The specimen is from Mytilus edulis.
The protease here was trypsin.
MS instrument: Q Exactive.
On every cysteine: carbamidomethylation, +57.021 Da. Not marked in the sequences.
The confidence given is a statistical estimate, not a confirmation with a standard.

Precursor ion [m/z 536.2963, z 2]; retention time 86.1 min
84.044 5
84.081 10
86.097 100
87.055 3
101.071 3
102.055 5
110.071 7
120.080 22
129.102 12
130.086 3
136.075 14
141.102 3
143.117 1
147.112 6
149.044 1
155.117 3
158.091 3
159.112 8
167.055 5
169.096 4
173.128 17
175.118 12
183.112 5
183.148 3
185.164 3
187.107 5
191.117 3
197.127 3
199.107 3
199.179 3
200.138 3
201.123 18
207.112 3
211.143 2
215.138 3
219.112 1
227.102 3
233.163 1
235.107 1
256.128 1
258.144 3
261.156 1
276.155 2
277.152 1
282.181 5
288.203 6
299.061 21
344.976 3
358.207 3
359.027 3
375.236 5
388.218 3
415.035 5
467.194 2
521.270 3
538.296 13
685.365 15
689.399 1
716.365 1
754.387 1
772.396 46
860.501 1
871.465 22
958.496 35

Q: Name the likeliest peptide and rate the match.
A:
- ISVSFYSIR | 99%

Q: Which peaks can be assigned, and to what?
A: imm L/I 86.097, imm F 120.080, imm Y 136.075, y1-17 158.091, internal SV-28 159.112, internal SV-18 169.096, a2 173.128, y1 175.118, b2-18 183.112, internal SV 187.107, b2 201.123, internal SF-28 207.112, internal SF 235.107, b3-18 282.181, y2 288.203, y3-17 358.207, y3 375.236, y4-17 521.270, y4 538.296, y5 685.365, y6-18 754.387, y6 772.396, y7 871.465, y8 958.496

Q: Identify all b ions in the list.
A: b2.

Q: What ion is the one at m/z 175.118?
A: What appears at m/z 175.118 is y1, namely the last residue (R), charge 1+.